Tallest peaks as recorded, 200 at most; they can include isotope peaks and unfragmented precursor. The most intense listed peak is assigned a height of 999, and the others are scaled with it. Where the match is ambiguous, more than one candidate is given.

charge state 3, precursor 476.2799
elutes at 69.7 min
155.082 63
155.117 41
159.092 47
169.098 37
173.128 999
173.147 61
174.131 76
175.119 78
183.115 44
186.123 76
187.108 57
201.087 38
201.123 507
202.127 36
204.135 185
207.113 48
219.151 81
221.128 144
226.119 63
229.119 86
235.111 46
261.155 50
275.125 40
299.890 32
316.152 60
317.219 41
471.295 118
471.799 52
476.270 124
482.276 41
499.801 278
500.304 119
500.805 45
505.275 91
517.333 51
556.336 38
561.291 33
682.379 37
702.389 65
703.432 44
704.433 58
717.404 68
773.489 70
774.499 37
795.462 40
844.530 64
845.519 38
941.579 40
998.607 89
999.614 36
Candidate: TVDIGPAAK[Carbamidomethyl]SLIGK (fair, 75%)
Ion assignments: 173.128 (a2); 201.123 (b2); 499.801 (y10^2+); 204.135 (y2); 500.304 (y10^2+ M+1); 471.295 (y9^2+); 998.607 (y10); 229.119 (int DI); 174.131 (a2 M+1); 186.123 (y2-H2O); 773.489 (y7); 844.530 (y8); 155.082 (int GP); 226.119 (int GPA); 316.152 (b3); 187.108 (y2-NH3); 471.799 (y9^2+ M+1); 517.333 (y5); 500.805 (y10^2+ M+2); 183.115 (b2-H2O); 317.219 (y3); 941.579 (y9); 169.098 (int PA); 999.614 (y10 M+1); 202.127 (b2 M+1)

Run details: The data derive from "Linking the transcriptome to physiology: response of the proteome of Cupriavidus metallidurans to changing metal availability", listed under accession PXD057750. Organism(s): Cupriavidus metallidurans CH34. Recorded for this sample: medium: Tris-buffered mineral salt medium with sodium gluconate. Enzymatic digestion was performed using trypsin. Instrument = Orbitrap Exploris 480; fragmentation = HCD.